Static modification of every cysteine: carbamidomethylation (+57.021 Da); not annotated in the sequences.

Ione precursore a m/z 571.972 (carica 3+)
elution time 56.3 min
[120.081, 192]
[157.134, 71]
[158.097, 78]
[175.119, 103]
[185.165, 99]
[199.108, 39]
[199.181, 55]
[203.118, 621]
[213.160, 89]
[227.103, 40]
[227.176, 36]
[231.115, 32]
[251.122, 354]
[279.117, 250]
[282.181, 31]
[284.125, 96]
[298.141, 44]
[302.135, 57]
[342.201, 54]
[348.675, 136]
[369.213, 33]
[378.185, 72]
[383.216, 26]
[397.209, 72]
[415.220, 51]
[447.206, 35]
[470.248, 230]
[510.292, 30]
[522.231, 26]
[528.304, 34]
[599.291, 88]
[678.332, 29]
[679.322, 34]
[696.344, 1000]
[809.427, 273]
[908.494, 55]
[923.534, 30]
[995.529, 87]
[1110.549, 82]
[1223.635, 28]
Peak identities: 175.119 y1 +R | 383.216 y3 +AH | 470.248 y4 +S | 599.291 y5 +E | 696.344 y6 +P | 348.675 y6 2+ | 809.427 y7 +L | 908.494 y8 +V | 995.529 y9 +S | 1110.549 y10 +D | 1223.635 y11 +L | 279.117 b2 +FM | 378.185 b3 +V | 678.332 y6-H2O | 679.322 y6-NH3 | 251.122 a2 | 185.165 internal VL-CO | 199.108 internal PE-CO | 199.181 internal LL-CO | 213.160 internal VL | 227.103 internal PE | 227.176 internal LL | 231.115 internal MV | 284.125 internal DSV-H2O | 302.135 internal DSV | 342.201 internal LLD | 415.220 internal LDSV | 522.231 internal PESAH | 120.081 imm(F)
Top candidate: FMVLLDSVLPESAHR
Assignment confidence: 99%
Runners-up: nothing close
Mods: none
Theoretical neutral mass: 1712.8920 Da
Bonds covered: 12 of 14
Species: Homo sapiens
Order not fixed by the main ion series: F1-M2, A13-H14

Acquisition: The sample originates from Homo sapiens. Dissociation method: HCD.